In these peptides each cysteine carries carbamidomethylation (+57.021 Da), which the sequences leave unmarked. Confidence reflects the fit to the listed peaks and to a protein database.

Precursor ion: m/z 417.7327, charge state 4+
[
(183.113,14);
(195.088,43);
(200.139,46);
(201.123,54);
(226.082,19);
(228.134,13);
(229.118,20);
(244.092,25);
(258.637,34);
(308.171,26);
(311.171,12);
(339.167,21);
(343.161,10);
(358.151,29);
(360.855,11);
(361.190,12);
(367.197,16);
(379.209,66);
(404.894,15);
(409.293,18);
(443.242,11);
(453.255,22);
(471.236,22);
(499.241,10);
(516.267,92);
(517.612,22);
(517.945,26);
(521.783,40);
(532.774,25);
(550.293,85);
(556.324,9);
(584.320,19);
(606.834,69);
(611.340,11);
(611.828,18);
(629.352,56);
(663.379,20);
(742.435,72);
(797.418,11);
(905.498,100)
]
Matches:
* VQ[+0.9840]NLLGHYLIHGFR [0.55]
* VQN[+0.9840]LLGHYLIHGFR [0.45]
The peaks do not settle the modification site.
Protein: tRNA (34-2'-O)-methyltransferase regulator WDR6 (WDR6, Q9NNW5); Organism: Homo sapiens
Explained peaks, taking the likeliest candidate: {"379.209": "y3", "516.267": "y4", "258.637": "y4(2+)", "629.352": "y5", "742.435": "y6", "905.498": "y7", "453.255": "y7(2+)", "521.783": "y8(2+)", "550.293": "y9(2+)", "367.197": "y9(3+)", "606.834": "y10(2+)", "404.894": "y10(3+)", "663.379": "y11(2+)", "229.118": "b2", "343.161": "b3", "499.241": "y4-17", "201.123": "a2", "195.088": "int GH", "200.139": "int NL-28", "228.134": "int NL", "244.092": "int Q[+0.9840]N", "308.171": "int LGH", "358.151": "int GHY", "471.236": "int LGHY"}

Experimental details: The sample was prepared from Homo sapiens. Sample details: run type: fraction series; material: cell lysate tryptic digest; method: 2D SCX-RP UHPLC-MS/MS, long gradients; fraction: SCX 500 mM salt step. Proteolysis was carried out with trypsin. Fragmentation was carried out by HCD.